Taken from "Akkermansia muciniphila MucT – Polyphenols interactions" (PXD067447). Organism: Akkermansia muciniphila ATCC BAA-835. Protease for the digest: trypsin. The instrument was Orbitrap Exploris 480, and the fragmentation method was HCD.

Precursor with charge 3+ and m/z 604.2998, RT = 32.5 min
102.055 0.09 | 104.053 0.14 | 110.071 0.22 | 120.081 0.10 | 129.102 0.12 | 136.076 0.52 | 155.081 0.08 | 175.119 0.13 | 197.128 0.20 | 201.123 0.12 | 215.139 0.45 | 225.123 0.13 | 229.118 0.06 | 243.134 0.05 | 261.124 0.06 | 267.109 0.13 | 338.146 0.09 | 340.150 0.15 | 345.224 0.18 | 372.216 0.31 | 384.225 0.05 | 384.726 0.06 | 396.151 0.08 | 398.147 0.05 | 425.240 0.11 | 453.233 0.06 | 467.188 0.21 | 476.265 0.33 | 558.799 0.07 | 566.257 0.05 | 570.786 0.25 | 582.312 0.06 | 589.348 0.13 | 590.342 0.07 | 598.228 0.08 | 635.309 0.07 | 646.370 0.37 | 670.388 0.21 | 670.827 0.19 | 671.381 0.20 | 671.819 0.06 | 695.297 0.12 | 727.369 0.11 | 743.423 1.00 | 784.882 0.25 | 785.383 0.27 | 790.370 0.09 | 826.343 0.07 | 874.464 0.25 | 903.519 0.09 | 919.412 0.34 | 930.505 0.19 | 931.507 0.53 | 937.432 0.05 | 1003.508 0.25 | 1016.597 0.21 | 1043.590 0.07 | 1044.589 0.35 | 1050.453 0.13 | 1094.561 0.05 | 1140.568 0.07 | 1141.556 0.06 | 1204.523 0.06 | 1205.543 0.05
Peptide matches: {"ELDIAEHEMPGLMAVR": "99%"}
Mods: none; Molecular formula: C77H127N21O25S2; Theoretical neutral mass: 1809.8753 Da; Precursor error: +1.2 ppm; Intensity explained: 64%; Backbone bonds with an ion: 13 of 15; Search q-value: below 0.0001; Protein match: Adenosylhomocysteinase (ahcY, B2UR10); Protein's organism: Akkermansia muciniphila; Measured neutral mass: 1809.878 Da
Marked peaks: [(102.055, "a1"), (104.053, "imm. M"), (110.071, "imm. H"), (155.081, "int. PG"), (175.119, "y1"), (201.123, "int. LD-CO"), (215.139, "a2"), (225.123, "b2-H2O"), (229.118, "int. LD"), (243.134, "b2"), (267.109, "int. EH"), (338.146, "int. AEH"), (340.150, "b3-H2O"), (345.224, "y3"), (372.216, "y7++"), (396.151, "int. EHE"), (398.147, "int. HEM"), (453.233, "b4-H2O"), (467.188, "int. AEHE"), (476.265, "y4"), (570.786, "y10++"), (589.348, "y5"), (635.309, "y11++"), (646.370, "y6"), (670.827, "y12++"), (727.369, "y13++"), (743.423, "y7"), (784.882, "y14++"), (785.383, "y14++ iso1"), (790.370, "b7-H2O"), (874.464, "y8"), (919.412, "b8-H2O"), (937.432, "b8"), (1003.508, "y9"), (1050.453, "b9-H2O"), (1140.568, "y10"), (1204.523, "b11-H2O")]